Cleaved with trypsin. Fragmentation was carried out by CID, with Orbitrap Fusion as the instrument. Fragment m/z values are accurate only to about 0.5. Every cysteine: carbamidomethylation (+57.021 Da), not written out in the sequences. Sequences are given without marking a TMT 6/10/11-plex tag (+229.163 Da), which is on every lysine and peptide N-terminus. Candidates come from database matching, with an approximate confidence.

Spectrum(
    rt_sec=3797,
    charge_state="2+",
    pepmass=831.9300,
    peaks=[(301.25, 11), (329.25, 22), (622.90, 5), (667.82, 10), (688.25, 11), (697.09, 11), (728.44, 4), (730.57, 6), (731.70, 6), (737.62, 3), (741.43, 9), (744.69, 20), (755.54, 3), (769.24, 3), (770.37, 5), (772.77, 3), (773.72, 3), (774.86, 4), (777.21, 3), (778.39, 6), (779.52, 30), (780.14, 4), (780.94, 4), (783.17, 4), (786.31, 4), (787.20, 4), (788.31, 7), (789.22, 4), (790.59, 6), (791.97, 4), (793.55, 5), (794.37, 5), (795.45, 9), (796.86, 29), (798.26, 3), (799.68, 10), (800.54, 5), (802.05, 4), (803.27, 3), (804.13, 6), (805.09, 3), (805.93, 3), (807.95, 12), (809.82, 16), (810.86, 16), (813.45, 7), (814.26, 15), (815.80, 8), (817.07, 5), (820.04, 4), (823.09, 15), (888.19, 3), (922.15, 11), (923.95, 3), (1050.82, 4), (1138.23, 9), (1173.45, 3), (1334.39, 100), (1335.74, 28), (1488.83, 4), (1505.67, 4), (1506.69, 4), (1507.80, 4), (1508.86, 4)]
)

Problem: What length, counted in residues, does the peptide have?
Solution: 13 residues in total.

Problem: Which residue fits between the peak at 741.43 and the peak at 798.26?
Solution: Spacing 56.83 -> glycine (G), residue mass 57.02.

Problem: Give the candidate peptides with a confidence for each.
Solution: VPVSEGCSQALMR [firm]

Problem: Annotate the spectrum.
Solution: 301.25 -> a1, 329.25 -> b1, 667.82 -> y12++, 688.25 -> y6-NH3, 741.43 -> b5, 780.14 -> b6-H2O, 798.26 -> b6, 922.15 -> y8, 1138.23 -> y10, 1173.45 -> b9, 1334.39 -> y12

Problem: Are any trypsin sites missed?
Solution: No, none.

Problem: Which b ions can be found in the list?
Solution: b1, b5, b6 and b9.

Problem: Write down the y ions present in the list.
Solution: y8, y10 and y12.